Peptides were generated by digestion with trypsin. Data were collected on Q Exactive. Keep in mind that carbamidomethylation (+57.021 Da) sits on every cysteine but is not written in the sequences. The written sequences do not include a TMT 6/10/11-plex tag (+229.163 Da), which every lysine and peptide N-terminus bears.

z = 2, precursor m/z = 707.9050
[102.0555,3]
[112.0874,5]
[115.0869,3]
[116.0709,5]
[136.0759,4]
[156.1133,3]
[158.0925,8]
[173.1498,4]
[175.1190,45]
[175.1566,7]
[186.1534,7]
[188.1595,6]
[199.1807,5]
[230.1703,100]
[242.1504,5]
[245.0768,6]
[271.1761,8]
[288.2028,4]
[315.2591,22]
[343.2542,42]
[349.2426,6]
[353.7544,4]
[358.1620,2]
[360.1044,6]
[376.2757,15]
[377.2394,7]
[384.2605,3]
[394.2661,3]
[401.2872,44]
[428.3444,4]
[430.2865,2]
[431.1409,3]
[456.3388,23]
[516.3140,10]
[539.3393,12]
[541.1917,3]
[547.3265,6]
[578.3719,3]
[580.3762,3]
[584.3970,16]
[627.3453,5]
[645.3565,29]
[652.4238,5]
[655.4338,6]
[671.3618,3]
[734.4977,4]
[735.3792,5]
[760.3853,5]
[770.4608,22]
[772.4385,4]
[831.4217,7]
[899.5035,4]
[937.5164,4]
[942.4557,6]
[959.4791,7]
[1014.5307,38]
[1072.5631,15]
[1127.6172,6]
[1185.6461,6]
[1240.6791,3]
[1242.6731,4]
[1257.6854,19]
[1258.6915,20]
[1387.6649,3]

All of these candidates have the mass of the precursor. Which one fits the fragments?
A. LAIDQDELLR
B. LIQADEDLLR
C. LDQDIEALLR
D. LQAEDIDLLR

Result: B, LIQADEDLLR.

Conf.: high
Labelled peaks: Imm-E at 102.06 | Imm-R-NH3 at 112.09 | y1-NH3 at 158.09 | y1 at 175.12 | intact tag at 230.17 | IQ internal at 242.15 | DE internal at 245.08 | y2-NH3 at 271.18 | y2 at 288.20 | a1 at 315.26 | b1 at 343.25 | EDL internal at 358.16 | DED internal at 360.10 | y3-NH3 at 384.26 | y3 at 401.29 | a2 at 428.34 | ADED internal at 431.14 | b2 at 456.34 | y4 at 516.31 | b3 at 584.40 | y5-H2O at 627.35 | y5 at 645.36 | b4 at 655.43 | y6 at 760.39 | b5 at 770.46 | y7 at 831.42 | b6 at 899.50 | y8-NH3 at 942.46 | y8 at 959.48 | b7 at 1014.53 | y9 at 1072.56 | b8 at 1127.62